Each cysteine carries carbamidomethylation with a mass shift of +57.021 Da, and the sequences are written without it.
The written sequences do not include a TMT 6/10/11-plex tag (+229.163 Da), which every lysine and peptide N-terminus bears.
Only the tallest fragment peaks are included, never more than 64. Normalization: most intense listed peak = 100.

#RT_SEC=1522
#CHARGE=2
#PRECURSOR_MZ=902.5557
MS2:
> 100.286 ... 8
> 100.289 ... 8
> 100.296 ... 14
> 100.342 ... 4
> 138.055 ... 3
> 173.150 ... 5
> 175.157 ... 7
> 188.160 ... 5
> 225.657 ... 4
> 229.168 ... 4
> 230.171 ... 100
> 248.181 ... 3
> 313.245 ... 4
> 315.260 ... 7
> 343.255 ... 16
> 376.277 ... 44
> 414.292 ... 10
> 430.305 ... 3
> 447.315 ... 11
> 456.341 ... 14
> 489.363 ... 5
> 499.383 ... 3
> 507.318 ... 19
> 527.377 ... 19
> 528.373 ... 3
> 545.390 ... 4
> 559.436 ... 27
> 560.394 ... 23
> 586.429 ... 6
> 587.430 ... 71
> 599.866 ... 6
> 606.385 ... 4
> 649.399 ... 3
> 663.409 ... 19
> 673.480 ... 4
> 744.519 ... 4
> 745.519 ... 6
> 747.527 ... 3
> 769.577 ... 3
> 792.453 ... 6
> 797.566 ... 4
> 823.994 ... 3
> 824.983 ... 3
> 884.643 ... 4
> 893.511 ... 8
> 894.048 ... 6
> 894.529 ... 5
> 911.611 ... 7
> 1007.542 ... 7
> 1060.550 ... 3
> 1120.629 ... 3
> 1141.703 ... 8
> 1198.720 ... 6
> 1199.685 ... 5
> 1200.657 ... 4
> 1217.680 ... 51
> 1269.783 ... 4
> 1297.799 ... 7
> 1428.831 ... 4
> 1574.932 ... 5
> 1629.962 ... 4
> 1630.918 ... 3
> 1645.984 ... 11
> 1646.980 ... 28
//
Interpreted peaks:
y1 376.277
y2 507.318
y3 606.385
y4 663.409
y5 792.453
y7 1007.542
y8 1120.629
y9 1217.680
b1 587.430
b3 797.566
b4 911.611
b6 1141.703
b7 1198.720
b7^2+ 599.866
b8 1297.799
b8^2+ 649.399
b9 1428.831
y9-17 1200.657
a1 559.436
a3 769.577
precursor-17^2+ 894.048
intact tag 230.171
Ranked matches:
* KPLNTEGVMK	0.99
PTMs: only the fixed ones
Formula: C72[13C]12H145N16[15N]3O21S
Theoretical neutral mass: 1803.0897 Da
Error: +4.0 ppm
Share of listed intensity explained: 58%
Protein match: Coagulation factor XIII A chain (F13A1, P00488)
Taxon: Homo sapiens
Observed mass: 1803.097 Da

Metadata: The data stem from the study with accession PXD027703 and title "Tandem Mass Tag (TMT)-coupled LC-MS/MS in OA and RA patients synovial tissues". The sample analysed here came from Homo sapiens. Experimental condition: run type: fraction series; material: synovial tissue; mixed groups: rheumatoid arthritis pools and osteoarthritis pools; extract: high pH reversed-phase peptide fraction. Enzyme: trypsin. Spectra were acquired by HCD fragmentation; the instrument was Q Exactive.